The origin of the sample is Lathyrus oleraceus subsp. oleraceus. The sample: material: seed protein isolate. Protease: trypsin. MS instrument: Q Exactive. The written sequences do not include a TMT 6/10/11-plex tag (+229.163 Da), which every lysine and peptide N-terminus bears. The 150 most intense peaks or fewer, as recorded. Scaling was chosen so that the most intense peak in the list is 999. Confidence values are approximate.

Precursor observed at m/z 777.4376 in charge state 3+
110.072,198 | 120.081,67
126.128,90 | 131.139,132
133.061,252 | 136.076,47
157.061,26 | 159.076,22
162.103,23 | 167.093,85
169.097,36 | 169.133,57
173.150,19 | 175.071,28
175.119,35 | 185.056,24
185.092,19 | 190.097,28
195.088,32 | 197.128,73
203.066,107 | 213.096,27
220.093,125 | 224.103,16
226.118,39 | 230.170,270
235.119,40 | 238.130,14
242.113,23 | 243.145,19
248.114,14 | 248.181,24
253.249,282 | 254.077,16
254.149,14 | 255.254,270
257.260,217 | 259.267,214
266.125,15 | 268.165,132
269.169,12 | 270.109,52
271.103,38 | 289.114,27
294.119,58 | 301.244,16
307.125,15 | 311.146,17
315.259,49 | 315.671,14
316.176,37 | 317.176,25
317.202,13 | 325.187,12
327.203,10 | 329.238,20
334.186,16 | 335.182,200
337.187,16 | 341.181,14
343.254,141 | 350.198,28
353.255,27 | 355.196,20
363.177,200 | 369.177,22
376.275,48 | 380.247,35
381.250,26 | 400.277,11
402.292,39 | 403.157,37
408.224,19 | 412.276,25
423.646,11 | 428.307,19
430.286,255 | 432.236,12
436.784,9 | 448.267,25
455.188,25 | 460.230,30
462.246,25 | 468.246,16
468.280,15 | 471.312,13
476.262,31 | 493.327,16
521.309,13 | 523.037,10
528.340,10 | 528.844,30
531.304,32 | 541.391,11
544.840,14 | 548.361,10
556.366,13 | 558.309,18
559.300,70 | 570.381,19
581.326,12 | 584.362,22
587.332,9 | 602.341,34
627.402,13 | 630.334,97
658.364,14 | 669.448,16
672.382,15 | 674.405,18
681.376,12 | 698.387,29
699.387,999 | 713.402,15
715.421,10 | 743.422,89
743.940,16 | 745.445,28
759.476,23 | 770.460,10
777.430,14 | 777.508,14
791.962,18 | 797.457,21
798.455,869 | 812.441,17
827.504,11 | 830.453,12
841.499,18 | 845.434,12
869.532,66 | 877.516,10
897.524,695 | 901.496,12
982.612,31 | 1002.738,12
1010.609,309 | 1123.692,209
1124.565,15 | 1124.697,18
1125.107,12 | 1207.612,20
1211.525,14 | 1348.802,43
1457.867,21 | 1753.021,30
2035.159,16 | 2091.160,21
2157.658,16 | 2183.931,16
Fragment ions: 133.061: y1 | 220.093: y2 | 307.125: y3 | 845.434: y9 | 1207.612: y13 | 343.254: b1 | 430.286: b2 | 584.362: b4 | 699.387: b5 | 798.455: b6 | 897.524: b7 | 1010.609: b8 | 1123.692: b9 | 1348.802: b12 | 791.962: b14++ | 841.499: b15++ | 1753.021: b16 | 203.066: y2-NH3 | 289.114: y3-H2O | 412.276: b2-H2O | 681.376: b5-H2O | 315.259: a1 | 402.292: a2 | 556.366: a4 | 770.460: a6 | 869.532: a7 | 982.612: a8 | 157.061: int. SS-H2O | 159.076: int. SA | 167.093: int. GH-CO | 169.097: int. PA | 169.133: int. PV-CO | 175.071: int. SS | 185.092: int. SP | 195.088: int. GH | 197.128: int. PV | 224.103: int. SPG-H2O | 226.118: int. PAG | 235.119: int. HP | 242.113: int. SPG | 266.125: int. AGH | 268.165: int. PVA | 270.109: int. PGD | 334.186: int. HPV | 363.177: int. PAGH | 369.177: int. PGDV | 381.250: int. PVAI | 460.230: int. PAGHP | 468.246: int. PGDVV | 468.280: int. PVAIS | 559.300: int. PAGHPV | 581.326: int. PGDVVI | 110.072: immonium H | 230.170: whole tag | 126.128: reporter | 131.139: reporter | 269.169: int. PVA M+1 | 1124.697: b9 M+1
Call: LSPGDVVIIPAGHPVAISASSN
Confidence: very strong, 99%
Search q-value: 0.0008
Order taken from the database: P3-G4, P10-G12, I17-A19